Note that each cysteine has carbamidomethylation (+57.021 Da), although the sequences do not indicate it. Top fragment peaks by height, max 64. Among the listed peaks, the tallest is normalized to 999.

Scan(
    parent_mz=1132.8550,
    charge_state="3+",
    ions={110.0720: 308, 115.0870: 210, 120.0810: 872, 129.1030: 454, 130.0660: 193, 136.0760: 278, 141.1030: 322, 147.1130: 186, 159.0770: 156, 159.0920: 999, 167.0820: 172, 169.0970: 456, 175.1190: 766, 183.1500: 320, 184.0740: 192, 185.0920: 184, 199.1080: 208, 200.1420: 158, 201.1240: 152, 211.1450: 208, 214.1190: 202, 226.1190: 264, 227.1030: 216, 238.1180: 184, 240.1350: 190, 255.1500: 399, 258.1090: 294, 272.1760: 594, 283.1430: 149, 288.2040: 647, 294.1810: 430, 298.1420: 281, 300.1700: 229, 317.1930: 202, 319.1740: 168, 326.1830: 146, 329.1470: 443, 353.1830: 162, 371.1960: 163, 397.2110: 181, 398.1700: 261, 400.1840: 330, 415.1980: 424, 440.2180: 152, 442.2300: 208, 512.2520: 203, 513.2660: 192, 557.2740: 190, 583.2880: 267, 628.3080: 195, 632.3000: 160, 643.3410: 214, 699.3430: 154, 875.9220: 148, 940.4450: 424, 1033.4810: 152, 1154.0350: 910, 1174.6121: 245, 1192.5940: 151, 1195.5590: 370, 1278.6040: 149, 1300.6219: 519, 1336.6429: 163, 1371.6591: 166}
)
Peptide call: WLDAAAAPLT[+79.9663]PGSADEGQEFDFERVPEEIR
Probability: 90%
Modifications: phosphorylation on T10 | Backbone bonds with an ion: 13 of 29 | Protein: Maintenance of telomere capping protein 1 (NCU02899, Q7SHK5) | Protein positions: 427-456 | Protein's organism: Neurospora crassa | Order not fixed by the main ion series: W1-L2, P8-T10, P11-S13, A14-D15, G17-D21, F22-V25, P26-E28
Peaks accounted for: 120.08 [immonium F], 141.10 [internal-AP-CO], 159.08 [internal-SA], 159.09 [immonium W], 169.10 [internal-AP], 175.12 [y1], 183.15 [internal-PL-CO], 199.11 [internal-PE-CO], 211.15 [internal-PL], 214.12 [internal-AAA], 227.10 [internal-PE], 240.14 [internal-AAP], 258.11 [internal-QE], 272.18 [a2], 288.20 [y2], 300.17 [b2], 329.15 [internal-DAAA], 415.20 [b3], 557.27 [b5], 628.31 [b6], 643.34 [y5], 699.34 [b7], 875.92 [y14(2+)], 940.45 [y15(2+)], 1033.48 [y17(2+)], 1154.04 [y20(2+)], 1174.61 [y9], 1195.56 [y21-H3PO4(2+)], 1300.62 [y23-H3PO4(2+)], 1371.66 [y25-H3PO4(2+)]

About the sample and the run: The sample comes from Neurospora crassa. The digest was prepared with trypsin. The mass spectrometer used for acquisition was Q Exactive.